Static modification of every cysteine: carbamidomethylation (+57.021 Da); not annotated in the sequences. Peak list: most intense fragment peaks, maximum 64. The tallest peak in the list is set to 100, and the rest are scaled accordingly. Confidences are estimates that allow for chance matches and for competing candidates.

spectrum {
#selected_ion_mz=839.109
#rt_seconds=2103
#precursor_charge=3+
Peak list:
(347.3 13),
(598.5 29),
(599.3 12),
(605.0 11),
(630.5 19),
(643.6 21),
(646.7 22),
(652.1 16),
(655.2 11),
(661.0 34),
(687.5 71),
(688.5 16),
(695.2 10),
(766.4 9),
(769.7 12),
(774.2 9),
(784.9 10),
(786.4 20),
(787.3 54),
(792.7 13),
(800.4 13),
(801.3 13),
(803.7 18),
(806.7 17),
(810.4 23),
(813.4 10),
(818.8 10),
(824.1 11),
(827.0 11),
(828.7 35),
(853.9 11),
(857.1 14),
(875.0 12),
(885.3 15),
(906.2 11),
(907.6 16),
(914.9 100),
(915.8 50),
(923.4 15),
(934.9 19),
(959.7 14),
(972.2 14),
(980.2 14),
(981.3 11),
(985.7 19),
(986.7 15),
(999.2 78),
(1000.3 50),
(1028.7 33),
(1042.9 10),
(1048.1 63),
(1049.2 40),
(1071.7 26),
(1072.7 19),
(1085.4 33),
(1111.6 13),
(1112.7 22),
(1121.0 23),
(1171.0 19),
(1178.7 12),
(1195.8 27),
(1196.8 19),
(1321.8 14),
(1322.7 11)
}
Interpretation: MGYTTGHFPQSLPLAQVGGLLATR
Confidence: almost certain
Modifications: none; Chemical formula: C113H179N31O32S; Calculated mass: 2514.3053 Da; Explained intensity: 35%; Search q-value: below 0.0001; Neutral mass: 2514.305 Da; Residues the ladder does not order: M1-S11, P13-L14, A15-Q16, A22-R24
Peak assignments: 347.3 (y3) | 630.5 (y6) | 687.5 (y7) | 786.4 (y8) | 985.7 (y10) | 1195.8 (y12) | 598.5 (y12++) | 655.2 (y13++) | 661.0 (b12++) | 972.2 (b19++) | 1028.7 (b20++) | 1085.4 (b21++) | 652.1 (b12-H2O++) | 906.2 (b17-H2O++) | 914.9 (b17++ or y9) | 688.5 (y7 13C) | 986.7 (y10 13C) | 1196.8 (y12 13C)

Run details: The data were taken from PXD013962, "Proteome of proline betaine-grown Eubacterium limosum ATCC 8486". The sample analysed here came from Eubacterium limosum. Recorded for this sample: strain: ATCC 8486; material: cells; medium: defined medium with 50 mM proline betaine; treatment: growth substrate proline betaine. Proteins were subjected to digestion with trypsin. Measurements were performed with Orbitrap Fusion as the instrument. Fragment masses are of low resolution, good to about 0.5 m/z.